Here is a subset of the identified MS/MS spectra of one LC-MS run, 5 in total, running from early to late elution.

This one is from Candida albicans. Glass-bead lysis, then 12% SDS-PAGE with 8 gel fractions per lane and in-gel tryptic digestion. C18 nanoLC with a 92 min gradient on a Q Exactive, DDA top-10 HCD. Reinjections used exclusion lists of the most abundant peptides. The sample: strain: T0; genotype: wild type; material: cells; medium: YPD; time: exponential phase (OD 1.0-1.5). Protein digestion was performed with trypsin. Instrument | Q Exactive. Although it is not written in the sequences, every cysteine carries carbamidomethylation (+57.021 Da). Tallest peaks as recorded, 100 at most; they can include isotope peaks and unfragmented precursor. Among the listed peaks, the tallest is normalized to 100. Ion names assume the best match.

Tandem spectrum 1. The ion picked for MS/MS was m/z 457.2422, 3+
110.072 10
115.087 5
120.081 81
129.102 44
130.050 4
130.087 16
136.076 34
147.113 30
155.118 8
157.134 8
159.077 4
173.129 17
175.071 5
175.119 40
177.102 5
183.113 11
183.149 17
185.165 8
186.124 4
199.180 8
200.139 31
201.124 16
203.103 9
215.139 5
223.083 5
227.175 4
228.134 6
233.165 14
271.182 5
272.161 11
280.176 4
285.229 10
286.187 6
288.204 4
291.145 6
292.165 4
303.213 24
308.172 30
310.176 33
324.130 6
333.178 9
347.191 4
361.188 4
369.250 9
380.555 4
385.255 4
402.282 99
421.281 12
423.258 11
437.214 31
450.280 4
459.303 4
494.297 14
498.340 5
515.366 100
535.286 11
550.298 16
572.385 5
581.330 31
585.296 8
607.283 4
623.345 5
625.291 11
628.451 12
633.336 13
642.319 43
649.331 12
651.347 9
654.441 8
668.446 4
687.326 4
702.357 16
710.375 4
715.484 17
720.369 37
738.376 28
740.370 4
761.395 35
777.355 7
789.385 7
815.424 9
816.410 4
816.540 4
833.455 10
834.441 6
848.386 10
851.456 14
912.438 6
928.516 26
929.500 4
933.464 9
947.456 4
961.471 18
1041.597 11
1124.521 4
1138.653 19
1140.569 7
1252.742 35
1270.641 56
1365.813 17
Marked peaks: 147.113 = y1 +K | 310.176 = y2 +Y | 423.258 = y3 +L | 494.297 = y4 +A | 581.330 = y5 +S | 1270.641 = y11 | 585.296 = b5 | 642.319 = b6 +G | 789.385 = b7 +F | 947.456 = b9 +SA | 129.102 = y1-H2O | 130.087 = y1-NH3 | 292.165 = y2-H2O | 625.291 = b6-NH3 | 761.395 = a7 | 272.161 = int(SAL) | 120.081 = immonium F | 136.076 = immonium Y
Likeliest peptide: VAREEGFSALYK
Est. probability: 99%
PTMs: none | Intensity explained: 31% | From protein: Mitochondrial thiamine pyrophosphate carrier 1 (CAALFM_CR05480WA, A0A1D8PT04)
Likely also present: NLPLLNNHFRK [z=3] - 228.134 = b2 | 303.213 = y2 | 450.280 = y3 | 815.424 = y6 | 1041.597 = y8 | 1138.653 = y9

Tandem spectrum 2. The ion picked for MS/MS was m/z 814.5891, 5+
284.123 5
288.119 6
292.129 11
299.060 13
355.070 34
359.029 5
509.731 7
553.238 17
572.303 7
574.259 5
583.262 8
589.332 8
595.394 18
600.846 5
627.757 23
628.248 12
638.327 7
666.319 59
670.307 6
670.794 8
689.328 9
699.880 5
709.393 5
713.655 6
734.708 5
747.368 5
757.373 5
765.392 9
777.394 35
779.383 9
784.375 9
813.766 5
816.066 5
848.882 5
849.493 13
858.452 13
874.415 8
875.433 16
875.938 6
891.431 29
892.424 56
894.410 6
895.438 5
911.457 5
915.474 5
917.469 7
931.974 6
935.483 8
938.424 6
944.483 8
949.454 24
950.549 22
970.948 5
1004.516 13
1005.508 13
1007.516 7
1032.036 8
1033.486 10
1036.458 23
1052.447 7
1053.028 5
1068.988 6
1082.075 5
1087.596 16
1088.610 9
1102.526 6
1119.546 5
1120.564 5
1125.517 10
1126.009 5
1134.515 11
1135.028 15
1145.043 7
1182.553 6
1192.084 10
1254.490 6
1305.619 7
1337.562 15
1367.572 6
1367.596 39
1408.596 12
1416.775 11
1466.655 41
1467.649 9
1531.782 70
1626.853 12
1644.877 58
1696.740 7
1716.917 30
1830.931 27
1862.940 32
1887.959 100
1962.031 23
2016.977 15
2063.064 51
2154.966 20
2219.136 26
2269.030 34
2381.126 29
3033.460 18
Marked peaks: 589.332 = y5 | 777.394 = y7 +GM | 891.431 = y8 +N | 1004.516 = y9 +L | 292.129 = b2 +YQ | 1052.447 = b8 | 1254.490 = b10 +SD | 627.757 = b10++ | 1367.596 = b11 +L | 1466.655 = b12 +V | 1696.740 = b14 +TE | 848.882 = b14++ | 2154.966 = b18 | 1134.515 = b19++ +L | 2381.126 = b20 +L | 572.303 = y5-NH3 | 874.415 = y8-NH3 | 892.424 = y16-H2O++ | 1068.988 = b18-H2O++ | 1125.517 = b19-H2O++ | 1182.553 = b20-NH3++ | 1126.009 = b19-H2O++ M+1 | 1467.649 = b12 M+1
Likeliest peptide: YQLEHDHESDLVTEKDQSLLLDNNNNLNGMNNTIK
Est. probability: 90%
PTMs: none | Intensity explained: 26% | From protein: Carbonic anhydrase (NCE103, Q5AJ71)

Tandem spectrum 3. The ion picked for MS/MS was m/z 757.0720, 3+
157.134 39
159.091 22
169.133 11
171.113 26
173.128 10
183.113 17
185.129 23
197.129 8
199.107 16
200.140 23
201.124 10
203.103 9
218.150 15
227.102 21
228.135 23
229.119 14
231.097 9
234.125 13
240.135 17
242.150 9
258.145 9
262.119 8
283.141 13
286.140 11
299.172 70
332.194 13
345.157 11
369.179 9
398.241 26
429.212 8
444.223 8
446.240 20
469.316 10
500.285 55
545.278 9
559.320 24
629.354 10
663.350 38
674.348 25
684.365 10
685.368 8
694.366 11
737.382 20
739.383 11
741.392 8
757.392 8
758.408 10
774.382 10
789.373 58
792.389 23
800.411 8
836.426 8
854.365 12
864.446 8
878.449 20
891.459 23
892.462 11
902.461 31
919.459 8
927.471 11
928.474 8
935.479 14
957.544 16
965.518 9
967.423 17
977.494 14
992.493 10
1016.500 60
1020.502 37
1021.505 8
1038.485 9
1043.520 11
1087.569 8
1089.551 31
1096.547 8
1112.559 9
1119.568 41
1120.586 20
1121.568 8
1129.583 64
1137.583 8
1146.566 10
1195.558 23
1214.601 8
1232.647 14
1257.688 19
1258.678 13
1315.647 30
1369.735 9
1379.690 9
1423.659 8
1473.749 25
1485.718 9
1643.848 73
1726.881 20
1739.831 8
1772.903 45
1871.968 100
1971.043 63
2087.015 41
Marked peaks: 218.150 = y2 +AK | 332.194 = y3 +N | 446.240 = y4 +N | 559.320 = y5 +L | 674.348 = y6 +D | 789.373 = y7 +D | 902.461 = y8 +I | 1016.500 = y9 +N | 1129.583 = y10 +L | 1257.688 = y11 +K | 1473.749 = y13 +SE | 737.382 = y13++ | 1643.848 = y15 +GL | 1772.903 = y16 +E | 1871.968 = y17 +V | 1971.043 = y18 +V | 171.113 = b2 +GI | 299.172 = b3 +Q | 398.241 = b4 +V | 200.140 = y2-H2O | 201.124 = y2-NH3 | 429.212 = y4-NH3 | 1112.559 = y10-NH3 | 878.449 = y16-NH3++ | 228.135 = int(QV) | 229.119 = int(VE) | 240.135 = int(EK-H2O) | 242.150 = int(IQ) | 258.145 = int(EK) | 286.140 = int(VEG) | 469.316 = int(KLNI)
Likeliest peptide: GIQVVEGLSEKLNIDDLNNAK
Est. probability: 99%
PTMs: none | Intensity explained: 48% | From protein: Hsp70 nucleotide exchange factor FES1 (FES1, Q59NN8)
Likely also present: ALTEEEIDHIVEVEYPNAAK [z=3] - 185.129 = b2 | 500.285 = y5 | 663.350 = y6 | 792.389 = y7 | 891.459 = y8 | 1020.502 = y9 | 1119.568 = y10 | 1232.647 = y11

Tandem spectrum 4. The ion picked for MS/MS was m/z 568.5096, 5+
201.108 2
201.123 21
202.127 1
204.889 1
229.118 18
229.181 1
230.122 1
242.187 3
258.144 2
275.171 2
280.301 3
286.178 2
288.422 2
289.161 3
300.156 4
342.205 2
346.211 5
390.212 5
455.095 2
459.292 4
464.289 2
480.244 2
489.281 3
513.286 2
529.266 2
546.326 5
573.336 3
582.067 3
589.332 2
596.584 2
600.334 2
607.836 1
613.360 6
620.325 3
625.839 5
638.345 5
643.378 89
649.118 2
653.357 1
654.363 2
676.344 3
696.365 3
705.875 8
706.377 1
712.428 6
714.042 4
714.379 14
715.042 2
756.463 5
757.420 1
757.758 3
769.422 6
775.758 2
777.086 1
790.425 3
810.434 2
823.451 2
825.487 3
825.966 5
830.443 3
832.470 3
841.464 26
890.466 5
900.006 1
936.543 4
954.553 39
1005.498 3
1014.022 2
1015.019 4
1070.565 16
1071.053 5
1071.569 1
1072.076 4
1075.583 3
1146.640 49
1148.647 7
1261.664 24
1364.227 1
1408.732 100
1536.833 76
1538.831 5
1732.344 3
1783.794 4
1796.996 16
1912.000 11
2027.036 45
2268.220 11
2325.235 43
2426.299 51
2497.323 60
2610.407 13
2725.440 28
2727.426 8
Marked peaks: 289.161 = y3 +GGR | 390.212 = y4 +T | 489.281 = y5 +V | 620.325 = y6 +M | 832.470 = y8 +LV | 1146.640 = y11 +TGR | 1261.664 = y12 +D | 1408.732 = y13 +F | 1536.833 = y14 +K | 1796.996 = y16 +FI | 1912.000 = y17 +D | 2027.036 = y18 +D | 1014.022 = y18++ | 676.344 = y18+++ | 1070.565 = y19++ +I | 714.042 = y19+++ | 2268.220 = y20 +K | 2325.235 = y21 +G | 775.758 = y21+++ | 2426.299 = y22 +T | 2497.323 = y23 +A | 2610.407 = y24 +L | 2725.440 = y25 +D | 229.118 = b2 +ID | 342.205 = b3 +L | 696.365 = y13-NH3++ | 1005.498 = y18-NH3++ | 201.123 = a2 | 242.187 = int(KI) | 258.144 = int(VTG) | 286.178 = int(LAT) | 300.156 = int(DLA) | 202.127 = a2 M+1 | 230.122 = b2 M+1
Likeliest peptide: IDLATGKIDDFIKFDTGRLVMVTGGR
Est. probability: 99%
PTMs: none | Intensity explained: 65%

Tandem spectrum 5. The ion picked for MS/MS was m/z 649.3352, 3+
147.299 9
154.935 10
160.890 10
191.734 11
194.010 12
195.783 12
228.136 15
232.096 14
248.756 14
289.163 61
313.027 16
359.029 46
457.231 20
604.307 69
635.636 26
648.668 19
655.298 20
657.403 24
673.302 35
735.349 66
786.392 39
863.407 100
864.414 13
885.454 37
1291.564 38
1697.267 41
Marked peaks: 289.163 = y2 +NR | 604.307 = y5 +VTD | 735.349 = y6 +M | 863.407 = y7 +Q | 673.302 = b6 | 786.392 = b7 +I | 885.454 = b8 +V | 655.298 = b6-H2O | 228.136 = int(VQ) | 457.231 = int(DDLI) | 864.414 = y7 M+1
Likeliest peptide: LSEDDLIVVVQMVTDNR
Est. probability: 90%
PTMs: none | Intensity explained: 61% | From protein: TATA-binding protein-associated factor (TAF14, A0A1D8PH31)